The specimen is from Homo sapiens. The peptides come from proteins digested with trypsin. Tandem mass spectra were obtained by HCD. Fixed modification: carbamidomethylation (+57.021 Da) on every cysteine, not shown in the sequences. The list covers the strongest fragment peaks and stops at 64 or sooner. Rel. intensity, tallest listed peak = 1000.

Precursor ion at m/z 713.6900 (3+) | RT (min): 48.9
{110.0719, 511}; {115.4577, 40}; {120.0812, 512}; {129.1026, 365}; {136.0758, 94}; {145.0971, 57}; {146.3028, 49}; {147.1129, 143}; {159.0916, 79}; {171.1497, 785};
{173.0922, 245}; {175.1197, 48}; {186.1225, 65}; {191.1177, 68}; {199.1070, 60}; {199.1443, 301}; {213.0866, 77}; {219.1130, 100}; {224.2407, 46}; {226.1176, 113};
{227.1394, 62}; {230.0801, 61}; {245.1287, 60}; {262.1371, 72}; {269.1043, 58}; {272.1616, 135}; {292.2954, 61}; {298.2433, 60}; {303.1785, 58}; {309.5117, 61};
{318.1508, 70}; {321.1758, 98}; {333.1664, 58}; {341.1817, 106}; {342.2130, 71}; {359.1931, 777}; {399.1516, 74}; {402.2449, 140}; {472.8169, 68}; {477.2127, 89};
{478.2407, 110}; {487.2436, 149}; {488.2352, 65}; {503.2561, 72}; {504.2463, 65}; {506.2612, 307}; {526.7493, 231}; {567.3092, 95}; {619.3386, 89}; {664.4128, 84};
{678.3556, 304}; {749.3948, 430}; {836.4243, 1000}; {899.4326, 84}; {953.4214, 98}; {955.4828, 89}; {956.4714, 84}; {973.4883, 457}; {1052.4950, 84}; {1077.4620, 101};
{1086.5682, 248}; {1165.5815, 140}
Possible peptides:
1. KNVHMNDNVLHSAFEVGAR isolated at M+1: 90%
Mods: none
Intensity explained: 50%
Bond coverage: 10 of 18
Neutral mass: 2138.048 Da (M+1 peak)
Peak identities: 175.12: y1 +R; 303.18: y3 +GA; 402.24: y4 +V; 678.36: y6 +FE; 749.39: y7 +A; 836.42: y8 +S; 973.49: y9 +H; 487.24: y9(2+); 1086.57: y10 +L; 342.21: b3 +KNV; 953.42: b8; 477.21: b8(2+); 1052.50: b9 +V; 526.75: b9(2+); 1165.58: b10 +L; 955.48: y9-H2O; 956.47: y9-NH3; 478.24: y9-H2O(2+); 226.12: b2-NH3; 191.12: AF-CO internal; 219.11: AF internal; 269.10: HM internal; 110.07: imm H; 120.08: imm F